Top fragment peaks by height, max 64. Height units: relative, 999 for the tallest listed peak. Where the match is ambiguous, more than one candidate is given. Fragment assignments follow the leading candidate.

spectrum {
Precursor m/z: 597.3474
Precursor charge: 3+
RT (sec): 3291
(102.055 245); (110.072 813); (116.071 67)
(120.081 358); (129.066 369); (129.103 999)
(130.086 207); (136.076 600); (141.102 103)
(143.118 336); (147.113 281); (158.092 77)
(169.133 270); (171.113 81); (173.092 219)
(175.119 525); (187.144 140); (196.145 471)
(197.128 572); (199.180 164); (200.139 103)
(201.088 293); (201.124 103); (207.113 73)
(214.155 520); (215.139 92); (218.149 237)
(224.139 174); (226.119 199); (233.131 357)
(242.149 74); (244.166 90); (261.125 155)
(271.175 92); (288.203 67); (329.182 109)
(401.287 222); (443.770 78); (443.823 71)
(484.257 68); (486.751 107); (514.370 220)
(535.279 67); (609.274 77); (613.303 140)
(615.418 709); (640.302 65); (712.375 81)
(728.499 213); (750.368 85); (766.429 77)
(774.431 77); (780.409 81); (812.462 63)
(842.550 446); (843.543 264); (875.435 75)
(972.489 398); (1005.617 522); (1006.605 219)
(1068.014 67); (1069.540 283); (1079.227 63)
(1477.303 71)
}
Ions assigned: 175.119 (y1) | 288.203 (y2) | 401.287 (y3) | 514.370 (y4) | 615.418 (y5) | 728.499 (y6) | 842.550 (y7) | 1005.617 (y8) | 242.149 (b2) | 158.092 (y1-NH3) | 271.175 (y2-NH3) | 766.429 (y13-NH3^2) | 224.139 (b2-H2O) | 214.155 (a2) | 329.182 (int(NIT)) | 102.055 (Imm-E) | 136.076 (Imm-Y)
Peptide: QIAETNKYNITILLR - 99%
Modifications: none | Precursor error: +5.9 ppm | Bond coverage: 9 of 14 | Observed mass: 1789.020 Da
Likely also present: M(ox)ISFNIPPYVETAHR, 3+, precursor 597.63. Ions: 261.125 (b2) | 613.303 (y5) | 712.375 (y6) | 875.435 (y7) | 972.489 (y8) | 1069.540 (y9)

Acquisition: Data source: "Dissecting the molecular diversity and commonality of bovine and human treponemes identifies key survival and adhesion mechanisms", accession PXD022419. Sample conditions: material: cell pellet. Proteins were digested with trypsin. The mass spectrometer was Q Exactive.